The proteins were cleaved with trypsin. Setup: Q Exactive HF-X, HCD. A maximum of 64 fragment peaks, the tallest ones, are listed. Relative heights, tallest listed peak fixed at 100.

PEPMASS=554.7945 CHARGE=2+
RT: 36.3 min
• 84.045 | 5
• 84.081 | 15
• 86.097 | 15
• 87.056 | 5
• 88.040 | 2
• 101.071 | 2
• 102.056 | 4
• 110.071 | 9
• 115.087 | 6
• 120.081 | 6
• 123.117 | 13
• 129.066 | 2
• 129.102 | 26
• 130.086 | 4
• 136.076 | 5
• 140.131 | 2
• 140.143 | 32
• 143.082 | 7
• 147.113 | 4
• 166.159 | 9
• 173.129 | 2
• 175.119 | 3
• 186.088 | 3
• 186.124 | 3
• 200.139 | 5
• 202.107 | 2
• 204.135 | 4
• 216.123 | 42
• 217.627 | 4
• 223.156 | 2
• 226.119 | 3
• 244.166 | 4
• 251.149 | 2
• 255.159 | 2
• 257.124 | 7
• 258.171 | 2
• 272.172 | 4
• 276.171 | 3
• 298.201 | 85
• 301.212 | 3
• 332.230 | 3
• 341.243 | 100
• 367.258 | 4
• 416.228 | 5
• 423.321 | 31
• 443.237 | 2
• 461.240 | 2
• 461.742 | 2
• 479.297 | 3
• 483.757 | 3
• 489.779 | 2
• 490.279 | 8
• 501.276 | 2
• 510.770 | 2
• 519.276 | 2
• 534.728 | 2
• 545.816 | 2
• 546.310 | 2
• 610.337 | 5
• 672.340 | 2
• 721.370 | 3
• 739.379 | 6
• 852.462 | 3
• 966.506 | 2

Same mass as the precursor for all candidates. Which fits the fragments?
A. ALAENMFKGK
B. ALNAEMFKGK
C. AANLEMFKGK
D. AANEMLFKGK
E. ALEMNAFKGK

Answer: C
b and y ion matches: 6 for A, 7 for B, 12 for C, 10 for D and 5 for E.

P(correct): 99%
Peak labels:
147.113  y1
204.135  y2
332.230  y3
479.297  y4
610.337  y5
739.379  y6
852.462  y7
966.506  y8
483.757  y8 2+
519.276  y9 2+
143.082  b2
257.124  b3
129.102  y1-H2O
130.086  y1-NH3
186.124  y2-H2O
721.370  y6-H2O
115.087  a2
84.045  Imm-E-H2O
84.081  Imm-K-NH3
86.097  Imm-L/I
87.056  Imm-N
102.056  Imm-E
120.081  Imm-F